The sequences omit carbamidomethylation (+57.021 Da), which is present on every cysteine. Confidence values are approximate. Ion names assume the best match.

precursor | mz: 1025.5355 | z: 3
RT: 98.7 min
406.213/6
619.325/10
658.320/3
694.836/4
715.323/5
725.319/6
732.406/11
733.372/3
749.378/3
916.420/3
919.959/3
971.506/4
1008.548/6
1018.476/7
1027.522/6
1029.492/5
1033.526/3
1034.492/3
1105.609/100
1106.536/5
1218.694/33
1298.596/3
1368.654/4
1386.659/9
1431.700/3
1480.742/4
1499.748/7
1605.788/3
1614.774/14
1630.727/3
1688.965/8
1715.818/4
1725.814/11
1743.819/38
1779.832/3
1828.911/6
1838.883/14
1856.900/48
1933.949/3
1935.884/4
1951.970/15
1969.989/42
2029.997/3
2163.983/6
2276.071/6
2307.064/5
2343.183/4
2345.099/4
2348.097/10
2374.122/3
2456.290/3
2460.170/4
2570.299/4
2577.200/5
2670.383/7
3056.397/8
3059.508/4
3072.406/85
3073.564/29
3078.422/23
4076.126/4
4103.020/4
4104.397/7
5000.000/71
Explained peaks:
- 406.21: y_3 +MQK
- 619.33: y_5 +NV
- 732.41: y_6 +L
- 1008.55: y_8 +YL
- 1105.61: y_9 +P
- 1218.69: y_10 +L
- 916.42: b_8
- 1029.49: b_9 +I
- 658.32: b_12^2+ +GTQ
- 1386.66: b_13 +A
- 1499.75: b_14 +L
- 1614.77: b_15 +D
- 1743.82: b_16 +E
- 1856.90: b_17 +I
- 1969.99: b_18 +L
- 2343.18: b_21 +PYL
- 2456.29: b_22 +L
- 2570.30: b_23 +N
- 725.32: b_6-NH3
- 1298.60: b_12-NH3
- 1368.65: b_13-H2O
- 1725.81: b_16-H2O
- 1838.88: b_17-H2O
- 919.96: b_17-H2O^2+
- 1951.97: b_18-H2O
- 1106.54: b_20-H2O^2+
- 1715.82: a_16
- 1828.91: a_17
Matches:
#1 TFENLHSSIGTQALDEILPYLLNVMQK | 99%
PTMs: none
Share of listed intensity explained: 54%
Precursor neutral mass: 3073.585 Da
Residues the ladder does not order: T1-S8, G10-Q12, Y20-L21, M25-K27

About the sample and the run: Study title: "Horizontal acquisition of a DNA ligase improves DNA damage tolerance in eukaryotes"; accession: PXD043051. The sample material stems from Adineta vaga. Sample details: material: whole animal soluble protein extract. Cleavage enzyme: trypsin. Instrument = timsTOF Pro.